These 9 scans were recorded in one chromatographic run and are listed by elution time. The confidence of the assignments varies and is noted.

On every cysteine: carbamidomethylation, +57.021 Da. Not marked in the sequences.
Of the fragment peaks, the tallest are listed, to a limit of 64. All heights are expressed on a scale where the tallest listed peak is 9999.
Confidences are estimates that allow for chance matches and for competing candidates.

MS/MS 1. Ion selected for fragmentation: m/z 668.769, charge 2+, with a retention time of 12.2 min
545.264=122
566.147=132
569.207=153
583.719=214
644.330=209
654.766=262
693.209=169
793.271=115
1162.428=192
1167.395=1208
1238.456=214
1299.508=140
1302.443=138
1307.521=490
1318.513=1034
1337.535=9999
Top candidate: VAPEDQVSPADR plus an iron(III) ion in place of three protons (+52.911 Da), site not determined (uncertain, 40%)
Neutral mass: 1335.523 Da
What each peak is: [(583.72, "y10^2"), (644.33, "y6"), (1162.43, "b11"), (693.21, "b6"), (545.26, "y5")]

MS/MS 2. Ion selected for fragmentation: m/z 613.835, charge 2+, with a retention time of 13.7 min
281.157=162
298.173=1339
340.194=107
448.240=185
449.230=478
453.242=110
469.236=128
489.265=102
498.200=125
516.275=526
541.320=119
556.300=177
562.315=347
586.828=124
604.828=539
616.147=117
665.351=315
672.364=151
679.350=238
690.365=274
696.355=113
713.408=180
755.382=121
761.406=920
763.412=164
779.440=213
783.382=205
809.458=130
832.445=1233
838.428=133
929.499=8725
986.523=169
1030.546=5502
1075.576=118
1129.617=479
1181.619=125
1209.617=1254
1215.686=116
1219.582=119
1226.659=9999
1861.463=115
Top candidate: PVTPAAQIGSASK (secure, 99%)
Calculated monoisotopic mass: 1225.6667 Da | Bonds covered: 8 of 12 | Protein: Actin binding protein (PDIGIT_LOCUS5228, A0A9W4XHU7) | Neutral mass: 1225.655 Da
What each peak is: [(1226.66, "precursor"), (929.50, "y10"), (1030.55, "y11"), (298.17, "b3"), (832.45, "y9"), (761.41, "y8"), (604.83, "precursor-H2O^2"), (1129.62, "y12"), (449.23, "y5"), (562.32, "y6"), (665.35, "b7"), (690.37, "y7"), (556.30, "y12-H2O^2"), (672.36, "y7-H2O")]

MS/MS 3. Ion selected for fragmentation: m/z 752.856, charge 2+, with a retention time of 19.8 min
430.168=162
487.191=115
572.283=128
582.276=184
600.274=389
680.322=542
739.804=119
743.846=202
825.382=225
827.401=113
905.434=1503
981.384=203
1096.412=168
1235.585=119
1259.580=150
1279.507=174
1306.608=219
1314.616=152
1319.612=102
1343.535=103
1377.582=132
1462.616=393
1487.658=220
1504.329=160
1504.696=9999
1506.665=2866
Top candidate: PTACGLPQPYDASK (probable, 90%)
Calculated monoisotopic mass: 1503.7028 Da | Bonds covered: 6 of 13 | Protein: Thioredoxin peroxidase (PDIGIT_LOCUS1336, A0A9W4XE21) | Neutral mass: 1503.697 Da
What each peak is: [(1504.70, "precursor"), (905.43, "y8"), (680.32, "y6"), (600.27, "b6"), (825.38, "b8"), (1306.61, "y12"), (743.85, "precursor-H2O^2"), (582.28, "b6-H2O"), (430.17, "b4"), (572.28, "a6"), (1235.59, "y11"), (487.19, "b5")]

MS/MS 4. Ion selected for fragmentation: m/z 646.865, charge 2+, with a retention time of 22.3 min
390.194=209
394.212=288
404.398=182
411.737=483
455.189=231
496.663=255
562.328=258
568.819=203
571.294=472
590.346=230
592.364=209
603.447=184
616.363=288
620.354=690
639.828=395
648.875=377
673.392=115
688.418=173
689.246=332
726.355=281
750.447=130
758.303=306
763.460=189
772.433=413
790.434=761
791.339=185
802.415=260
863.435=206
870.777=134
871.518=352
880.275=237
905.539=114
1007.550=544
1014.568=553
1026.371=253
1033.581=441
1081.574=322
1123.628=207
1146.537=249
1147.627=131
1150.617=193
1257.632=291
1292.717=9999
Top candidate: GLNHVVGLIENK (uncertain, 55%)
Neutral mass: 1291.715 Da
What each peak is: [(1292.72, "precursor"), (620.35, "b6"), (1014.57, "b10-H2O"), (772.43, "b8-H2O"), (871.52, "y8"), (616.36, "y5"), (390.19, "y3"), (673.39, "y6")]

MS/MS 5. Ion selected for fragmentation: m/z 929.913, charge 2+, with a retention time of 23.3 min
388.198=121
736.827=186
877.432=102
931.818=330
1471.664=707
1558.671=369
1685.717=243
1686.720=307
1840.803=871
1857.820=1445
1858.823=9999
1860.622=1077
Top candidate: TAQSPSPDEEDDDALLR (uncertain, 60%)
Neutral mass: 1857.811 Da
What each peak is: [(1858.82, "precursor"), (1471.66, "y13"), (1558.67, "y14"), (1686.72, "y15")]

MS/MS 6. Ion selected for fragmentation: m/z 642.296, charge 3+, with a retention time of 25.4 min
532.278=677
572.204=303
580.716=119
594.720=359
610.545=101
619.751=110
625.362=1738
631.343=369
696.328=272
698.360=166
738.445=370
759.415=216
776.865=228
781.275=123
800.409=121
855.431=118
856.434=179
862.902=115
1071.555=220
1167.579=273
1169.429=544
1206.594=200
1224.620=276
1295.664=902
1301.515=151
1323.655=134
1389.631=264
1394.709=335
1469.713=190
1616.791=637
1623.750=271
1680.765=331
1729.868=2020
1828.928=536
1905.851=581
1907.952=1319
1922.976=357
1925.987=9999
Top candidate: EATAYGPEQSELPVNPAK, carrying an aluminium ion in place of three protons (+23.958 Da) at an undetermined site (uncertain, 40%)
Neutral mass: 1923.866 Da
What each peak is: [(625.36, "y6"), (1169.43, "b11-H2O"), (738.45, "y7"), (1623.75, "y15"), (776.87, "y14^2"), (862.90, "y16^2")]

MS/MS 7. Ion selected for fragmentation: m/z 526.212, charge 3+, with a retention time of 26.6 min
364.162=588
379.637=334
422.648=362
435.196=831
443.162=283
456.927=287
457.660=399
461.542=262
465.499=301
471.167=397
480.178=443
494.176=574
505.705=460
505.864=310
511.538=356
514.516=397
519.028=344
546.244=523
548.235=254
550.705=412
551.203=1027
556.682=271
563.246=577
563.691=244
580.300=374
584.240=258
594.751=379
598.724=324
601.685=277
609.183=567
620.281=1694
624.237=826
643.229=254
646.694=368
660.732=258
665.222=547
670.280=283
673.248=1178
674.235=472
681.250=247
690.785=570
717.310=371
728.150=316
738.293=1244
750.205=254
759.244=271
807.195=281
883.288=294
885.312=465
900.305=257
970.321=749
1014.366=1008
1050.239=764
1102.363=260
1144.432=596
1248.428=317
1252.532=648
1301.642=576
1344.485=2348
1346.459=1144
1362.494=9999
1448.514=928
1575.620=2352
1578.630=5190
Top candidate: TIDFINEAGQAGCK with an iron(III) ion in place of three protons (+52.911 Da) (unlocalised) (probable, 90%)
Protein: Cyanide hydratase (PDIGIT_LOCUS6106, A0A9W4UBP4) | Neutral mass: 1575.614 Da
What each peak is: [(1362.49, "y12"), (1344.49, "y12-H2O"), (620.28, "y6"), (738.29, "y13^2"), (673.25, "y12-NH3^2"), (1014.37, "b9"), (435.20, "y4"), (624.24, "y11^2"), (364.16, "y3"), (550.71, "y10^2")]

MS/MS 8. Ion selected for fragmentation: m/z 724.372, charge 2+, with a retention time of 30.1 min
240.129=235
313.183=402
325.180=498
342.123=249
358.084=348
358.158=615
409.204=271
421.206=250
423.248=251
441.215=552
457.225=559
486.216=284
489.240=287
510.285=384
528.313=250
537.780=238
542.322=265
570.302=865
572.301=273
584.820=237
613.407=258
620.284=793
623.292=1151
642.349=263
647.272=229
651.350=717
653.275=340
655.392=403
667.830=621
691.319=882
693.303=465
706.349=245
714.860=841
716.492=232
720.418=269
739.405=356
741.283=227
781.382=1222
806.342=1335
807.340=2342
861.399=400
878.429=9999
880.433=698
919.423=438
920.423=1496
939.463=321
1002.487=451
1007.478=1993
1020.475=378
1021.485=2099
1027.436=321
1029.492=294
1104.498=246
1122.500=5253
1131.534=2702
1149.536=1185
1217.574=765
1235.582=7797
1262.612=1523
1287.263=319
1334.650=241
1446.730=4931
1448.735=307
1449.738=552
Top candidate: LALQ(+0.98)TLDAMDAQR with an M+1 precursor (favoured, 75%) or LALQTLDAMDAQR with an M+2 precursor (outside chance, 10%)
The 1 Da shift has two readings: isotope or deamidation.
Protein: Glutamate decarboxylase (PDIGIT_LOCUS9837, A0A9W4UKU9) | Neutral mass: 1446.729 Da (M+1 peak)
What each peak is (best match): [(1446.73, "precursor"), (807.34, "y7 13C"), (1021.49, "y9 13C"), (1262.61, "y11"), (920.42, "y8 13C"), (806.34, "y7"), (1149.54, "y10"), (623.29, "y11-NH3^2"), (691.32, "y6"), (714.86, "precursor-H2O^2"), (620.28, "y5"), (1002.49, "y9-H2O"), (919.42, "y8"), (510.29, "b5-H2O"), (1020.48, "y9"), (489.24, "y4"), (528.31, "b5")]

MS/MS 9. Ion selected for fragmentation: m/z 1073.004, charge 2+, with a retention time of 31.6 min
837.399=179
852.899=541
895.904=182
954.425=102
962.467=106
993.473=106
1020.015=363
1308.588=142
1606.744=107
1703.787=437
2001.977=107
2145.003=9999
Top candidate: SGPISPPLAQNMDPESTEFK (uncertain, 60%)
Neutral mass: 2143.993 Da
What each peak is: [(1703.79, "y15"), (895.90, "y16^2"), (837.40, "y7"), (1606.74, "y14")]

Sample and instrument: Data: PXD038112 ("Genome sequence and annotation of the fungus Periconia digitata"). The sample was taken from Periconia digitata. The sample: strain: Y3 (CNCM I-4278); material: mycelium. Protein digestion was performed with trypsin. Acquisition was done on timsTOF Pro.